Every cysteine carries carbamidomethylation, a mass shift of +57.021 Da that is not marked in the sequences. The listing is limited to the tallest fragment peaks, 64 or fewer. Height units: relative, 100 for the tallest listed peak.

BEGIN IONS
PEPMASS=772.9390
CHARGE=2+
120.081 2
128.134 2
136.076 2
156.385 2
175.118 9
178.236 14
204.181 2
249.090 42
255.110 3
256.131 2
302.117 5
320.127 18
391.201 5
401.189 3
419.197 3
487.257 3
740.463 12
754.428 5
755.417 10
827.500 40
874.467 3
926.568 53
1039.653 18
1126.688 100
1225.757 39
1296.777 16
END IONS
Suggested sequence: M(ox)TAVSIVSPLELIR [99%]
Chemical formula: C68H121N17O21S; Calculated mass: 1543.8644 Da; Matched intensity: 89%; Backbone bonds with an ion: 8 of 13; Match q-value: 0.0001; Neutral mass: 1543.863 Da
Identified fragments: 175.118 is y1 | 249.090 is b2 | 256.131 is b3-CH4SO | 302.117 is b3-H2O | 320.127 is b3 | 391.201 is a4 | 401.189 is b4-H2O | 419.197 is b4 | 740.463 is y6 | 827.500 is y7 | 926.568 is y8 | 1039.653 is y9 | 1126.688 is y10 | 1225.757 is y11 | 1296.777 is y12

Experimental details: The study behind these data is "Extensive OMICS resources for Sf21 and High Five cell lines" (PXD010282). Species listed for the study: Spodoptera frugiperda and Trichoplusia ni. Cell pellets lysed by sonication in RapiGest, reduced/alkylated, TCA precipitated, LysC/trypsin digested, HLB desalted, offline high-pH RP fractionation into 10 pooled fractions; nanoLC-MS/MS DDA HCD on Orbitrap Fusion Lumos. Recorded for this sample: strain: High Five; material: cells; extract: tryptic peptides, high pH reversed-phase prefractionated; method: MaxQuant Andromeda peak list, HCD FTMS. The protease here was trypsin. Multiply charged fragments may be listed at their singly charged m/z, since the data were charge-deconvoluted.